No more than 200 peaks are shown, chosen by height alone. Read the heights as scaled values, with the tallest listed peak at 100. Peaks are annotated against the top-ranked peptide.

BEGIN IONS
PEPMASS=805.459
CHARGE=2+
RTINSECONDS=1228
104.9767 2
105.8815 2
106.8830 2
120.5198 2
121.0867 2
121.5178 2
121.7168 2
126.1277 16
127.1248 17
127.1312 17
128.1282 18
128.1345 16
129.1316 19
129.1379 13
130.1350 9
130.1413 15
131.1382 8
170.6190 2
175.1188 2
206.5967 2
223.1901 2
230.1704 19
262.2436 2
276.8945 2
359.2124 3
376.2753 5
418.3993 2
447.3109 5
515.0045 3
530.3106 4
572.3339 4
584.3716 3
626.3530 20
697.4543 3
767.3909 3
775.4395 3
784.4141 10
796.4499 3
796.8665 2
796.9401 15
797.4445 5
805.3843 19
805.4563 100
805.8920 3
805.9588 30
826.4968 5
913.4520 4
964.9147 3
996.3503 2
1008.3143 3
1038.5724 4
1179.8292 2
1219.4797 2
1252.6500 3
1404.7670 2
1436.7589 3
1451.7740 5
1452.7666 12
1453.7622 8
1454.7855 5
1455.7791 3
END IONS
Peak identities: y1 at 376.2753, y2 at 447.3109, y3 at 584.3716, y4 at 697.4543, y5 at 826.4968, y7 at 1038.5724, y9++ at 626.3530, b1 at 359.2124, b3 at 572.3339, b5 at 784.4141, b6 at 913.4520, b5-NH3 at 767.3909, precursor-H2O++ at 796.4499, precursor-NH3++ at 796.9401, precursor++ at 805.4563, whole tag at 230.1704, reporter at 126.1277, reporter at 127.1248, reporter at 127.1312, reporter at 128.1282, reporter at 128.1345, reporter at 129.1316, reporter at 129.1379, reporter at 130.1350, reporter at 130.1413, reporter at 131.1382, precursor-NH3++ isotope at 797.4445, precursor++ isotope at 805.9588
Possible peptides: {"[+229.1629]-EGRPDEIHAK[+229.1629]": "very strong, 99%"}
PTMs: a TMT 6/10/11-plex tag on the N-terminus and a TMT 6/10/11-plex tag on K10
Order not fixed by the main ion series: G2-R3, P4-D5

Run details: The sample derives from Rattus norvegicus. Proteolysis: trypsin. MS/MS on Q Exactive, fragmentation by HCD.